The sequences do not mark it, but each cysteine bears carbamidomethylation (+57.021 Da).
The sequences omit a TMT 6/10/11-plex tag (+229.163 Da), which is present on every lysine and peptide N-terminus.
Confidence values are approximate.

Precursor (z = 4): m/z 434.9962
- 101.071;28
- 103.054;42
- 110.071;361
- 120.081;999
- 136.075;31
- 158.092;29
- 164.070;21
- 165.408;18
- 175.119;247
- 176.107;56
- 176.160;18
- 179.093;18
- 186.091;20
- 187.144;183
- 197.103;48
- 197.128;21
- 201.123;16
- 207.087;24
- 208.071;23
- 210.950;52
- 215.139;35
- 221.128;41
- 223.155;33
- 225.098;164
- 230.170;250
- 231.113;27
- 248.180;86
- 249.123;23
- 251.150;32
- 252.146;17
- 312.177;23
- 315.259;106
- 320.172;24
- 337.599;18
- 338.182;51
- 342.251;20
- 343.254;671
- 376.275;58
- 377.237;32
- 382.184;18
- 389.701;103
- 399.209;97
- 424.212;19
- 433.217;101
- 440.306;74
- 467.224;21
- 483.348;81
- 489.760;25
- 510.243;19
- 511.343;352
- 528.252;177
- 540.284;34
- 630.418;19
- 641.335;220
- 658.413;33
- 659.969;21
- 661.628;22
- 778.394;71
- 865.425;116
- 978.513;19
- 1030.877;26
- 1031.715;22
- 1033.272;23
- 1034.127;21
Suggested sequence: LPAFTLSHLESHR - 99%
Mods: only the fixed ones
Protein's organism: Mus musculus
Order not shown by the fragments: none
Peaks accounted for: 120.081 Imm-F, 343.254 b1, 110.071 Imm-H, 511.343 b3, 230.170 intact tag, 175.119 y1, 641.335 y5, 187.144 int(TL-CO), 528.252 y4, 225.098 int(SH), 865.425 y7, 315.259 a1, 389.701 y6^2, 433.217 y7^2, 399.209 y3, 483.348 a3, 440.306 b2, 778.394 y6, 338.182 int(LSH), 197.103 int(SH-CO), 221.128 int(FT-CO), 215.139 int(TL), 540.284 y9^2, 658.413 b4, 223.155 int(HL-CO), 251.150 int(HL), 158.092 y1-NH3, 231.113 int(FT-H2O), 489.760 y8^2, 207.087 int(SH-H2O), 320.172 int(LSH-H2O), 312.177 y2, 249.123 int(FT), 197.128 int(TL-H2O), 467.224 int(SHLE), 630.418 a4, 978.513 y8, 424.212 y7-H2O^2, 510.243 y4-H2O, 382.184 y3-NH3, 201.123 int(LS)

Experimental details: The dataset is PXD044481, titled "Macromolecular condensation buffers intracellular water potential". The sample was prepared from Mus musculus. The proteins underwent trypsin digestion. The peptide ions were fragmented by HCD; the mass spectrometer was Q Exactive.